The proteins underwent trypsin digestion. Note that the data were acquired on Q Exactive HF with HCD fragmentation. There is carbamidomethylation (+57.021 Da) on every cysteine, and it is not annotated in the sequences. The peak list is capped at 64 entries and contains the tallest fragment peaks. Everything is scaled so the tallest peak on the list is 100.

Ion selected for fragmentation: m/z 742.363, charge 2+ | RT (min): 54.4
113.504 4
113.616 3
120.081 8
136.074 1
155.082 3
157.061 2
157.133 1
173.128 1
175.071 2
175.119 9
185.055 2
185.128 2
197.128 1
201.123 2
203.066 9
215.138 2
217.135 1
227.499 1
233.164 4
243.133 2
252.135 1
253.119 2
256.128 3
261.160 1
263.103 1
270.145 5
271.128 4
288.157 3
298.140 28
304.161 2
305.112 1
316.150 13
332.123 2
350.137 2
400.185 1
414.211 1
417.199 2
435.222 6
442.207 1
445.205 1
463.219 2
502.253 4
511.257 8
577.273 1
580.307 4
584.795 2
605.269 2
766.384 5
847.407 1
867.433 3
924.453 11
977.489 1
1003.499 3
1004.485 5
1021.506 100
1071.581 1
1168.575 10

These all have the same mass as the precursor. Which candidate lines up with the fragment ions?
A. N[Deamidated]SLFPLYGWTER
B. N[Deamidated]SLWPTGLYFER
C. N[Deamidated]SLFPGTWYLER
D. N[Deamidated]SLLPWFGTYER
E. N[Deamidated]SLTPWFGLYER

N[Deamidated]SLFPGTWYLER, listed as C. Matches (b and y ions) = 10 for A, 6 for B, 13 for C, 6 for D and 9 for E.

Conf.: very high, 98%
Assigned peaks: 1021.506 = y8 | 298.140 = b3-H2O | 316.150 = b3 | 924.453 = y7 | 1168.575 = y9 | 175.119 = y1 | 203.066 = b2 | 511.257 = y8^2 | 120.081 = imm(F) | 435.222 = a4 | 766.384 = y5 | 1004.485 = y8-NH3 | 580.307 = y4 | 502.253 = y8-H2O^2 | 233.164 = internal-LF-CO | 288.157 = a3 | 867.433 = y6 | 1003.499 = y8-H2O | 256.128 = internal-PGT | 155.082 = internal-PG | 185.055 = b2-H2O | 175.071 = a2 | 463.219 = b4 | 605.269 = internal-PGTWY | 304.161 = y2 | 243.133 = internal-LE | 584.795 = y9^2 | 201.123 = internal-SL | 215.138 = internal-LE-CO | 445.205 = b4-H2O | 261.160 = internal-LF | 442.207 = internal-PGTW | 173.128 = internal-SL-CO | 136.074 = imm(Y)